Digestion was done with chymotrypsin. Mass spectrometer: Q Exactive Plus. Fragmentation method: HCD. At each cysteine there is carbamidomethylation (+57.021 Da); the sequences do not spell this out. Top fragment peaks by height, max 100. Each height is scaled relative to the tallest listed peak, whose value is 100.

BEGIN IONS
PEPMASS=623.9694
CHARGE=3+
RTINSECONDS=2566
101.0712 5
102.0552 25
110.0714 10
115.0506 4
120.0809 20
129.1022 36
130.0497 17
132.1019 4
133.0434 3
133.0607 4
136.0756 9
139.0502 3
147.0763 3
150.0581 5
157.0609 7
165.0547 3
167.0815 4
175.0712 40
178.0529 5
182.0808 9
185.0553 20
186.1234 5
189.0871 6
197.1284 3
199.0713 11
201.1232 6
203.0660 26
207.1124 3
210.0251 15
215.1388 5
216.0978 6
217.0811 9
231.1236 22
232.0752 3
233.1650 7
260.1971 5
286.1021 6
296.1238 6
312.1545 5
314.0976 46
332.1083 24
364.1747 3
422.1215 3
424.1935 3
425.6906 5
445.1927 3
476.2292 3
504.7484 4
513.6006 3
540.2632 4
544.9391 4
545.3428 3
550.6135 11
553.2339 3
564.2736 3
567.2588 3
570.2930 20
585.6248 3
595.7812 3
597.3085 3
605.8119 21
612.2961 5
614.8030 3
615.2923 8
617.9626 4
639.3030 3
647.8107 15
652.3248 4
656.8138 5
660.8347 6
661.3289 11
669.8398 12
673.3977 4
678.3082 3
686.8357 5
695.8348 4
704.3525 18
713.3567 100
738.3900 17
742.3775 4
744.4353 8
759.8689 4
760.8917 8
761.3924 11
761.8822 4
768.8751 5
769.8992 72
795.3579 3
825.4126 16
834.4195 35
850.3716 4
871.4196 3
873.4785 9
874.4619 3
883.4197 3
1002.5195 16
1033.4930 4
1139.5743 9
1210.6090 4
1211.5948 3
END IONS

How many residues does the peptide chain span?
Residue count: 16.

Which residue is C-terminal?
That is leucine or isoleucine (L/I).

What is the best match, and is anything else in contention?
DSELSQAHEEAQREKL (confidence 0.99)

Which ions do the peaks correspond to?
| m/z | ion |
|---|---|
| 101.0712 | imm. Q |
| 102.0552 | imm. E |
| 110.0714 | imm. H |
| 132.1019 | y1 |
| 175.0712 | a2 |
| 185.0553 | b2-H2O |
| 189.0871 | internal-SE-CO |
| 199.0713 | internal-SE-H2O |
| 201.1232 | internal-LS |
| 203.0660 | b2 |
| 216.0978 | internal-SQ |
| 217.0811 | internal-SE |
| 260.1971 | y2 |
| 314.0976 | b3-H2O |
| 332.1083 | b3 |
| 424.1935 | internal-SQAH |
| 425.6906 | b8-H2O²⁺ |
| 445.1927 | b4 |
| 513.6006 | y13³⁺ |
| 545.3428 | y4 |
| 570.2930 | y9²⁺ |
| 585.6248 | y15³⁺ |
| 605.8119 | y10²⁺ |
| 617.9626 | p-H2O³⁺ |
| 660.8347 | y11-H2O²⁺ |
| 661.3289 | y11-NH3²⁺ |
| 669.8398 | y11²⁺ |
| 673.3977 | y5 |
| 704.3525 | y12-H2O²⁺ |
| 713.3567 | y12²⁺ |
| 744.4353 | y6 |
| 760.8917 | y13-H2O²⁺ |
| 761.3924 | y13-NH3²⁺ |
| 769.8992 | y13²⁺ |
| 825.4126 | y14-H2O²⁺ |
| 834.4195 | y14²⁺ |
| 850.3716 | b8-H2O |
| 873.4785 | y7 |
| 1002.5195 | y8 |
| 1139.5743 | y9 |
| 1210.6090 | y10 |